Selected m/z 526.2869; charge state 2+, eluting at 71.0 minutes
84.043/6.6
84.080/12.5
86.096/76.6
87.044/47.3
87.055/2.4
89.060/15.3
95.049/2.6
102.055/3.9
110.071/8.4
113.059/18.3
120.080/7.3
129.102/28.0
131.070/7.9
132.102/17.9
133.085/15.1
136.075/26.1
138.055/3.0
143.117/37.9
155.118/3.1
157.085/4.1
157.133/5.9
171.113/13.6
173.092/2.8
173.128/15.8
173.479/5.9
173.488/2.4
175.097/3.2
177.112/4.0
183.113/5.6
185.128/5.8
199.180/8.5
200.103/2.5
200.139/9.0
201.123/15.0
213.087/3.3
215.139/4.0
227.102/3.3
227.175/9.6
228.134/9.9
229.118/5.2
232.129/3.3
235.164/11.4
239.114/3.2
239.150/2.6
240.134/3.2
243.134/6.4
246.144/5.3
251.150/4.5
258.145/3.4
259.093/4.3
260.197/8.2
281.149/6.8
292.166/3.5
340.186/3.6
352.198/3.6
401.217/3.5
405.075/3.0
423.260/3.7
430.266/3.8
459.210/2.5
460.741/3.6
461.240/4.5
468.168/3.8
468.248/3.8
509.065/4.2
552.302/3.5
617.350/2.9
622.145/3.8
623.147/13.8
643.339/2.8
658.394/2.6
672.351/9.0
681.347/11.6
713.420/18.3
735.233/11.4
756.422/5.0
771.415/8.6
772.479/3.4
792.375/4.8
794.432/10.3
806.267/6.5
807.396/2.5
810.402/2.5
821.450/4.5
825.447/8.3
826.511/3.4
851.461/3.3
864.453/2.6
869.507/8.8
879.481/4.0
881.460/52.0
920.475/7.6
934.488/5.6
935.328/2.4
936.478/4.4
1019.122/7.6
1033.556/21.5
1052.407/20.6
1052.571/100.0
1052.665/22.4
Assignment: GLSLEEYKL, probability 0.99
Elemental formula: C48H78N10O16
Calculated monoisotopic mass: 1050.5597 Da
Mass error: -0.5 ppm
Intensity explained: 31%
Bonds covered: 7 of 8
Protein's organism: Homo sapiens
Ion assignments: imm(L/I) 86.096, y7 881.460, a2 143.117, imm(Y) 136.075, y1 132.102, b2 171.113, imm(K-NH3) 84.080, y5 681.347, y6 794.432, y2 260.197, b8 920.475, imm(E-H2O) 84.043, b7 792.375, imm(E) 102.055, y3 423.260, b8(2+) 460.741, y4 552.302, b3 258.145, b3-H2O 240.134, int(SLEE) 459.210

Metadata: Sample organism: Homo sapiens. Conditions of this sample: run type: fraction series; strain: SK-N-MC expressing HLA-A*02:01; material: cells; health: Ewing sarcoma; treatment: untreated; extract: HLA class I peptides (bb7.2 immunoprecipitation); fraction: 5. Enzyme: none (no digestion step). The measurements were made on Orbitrap Fusion.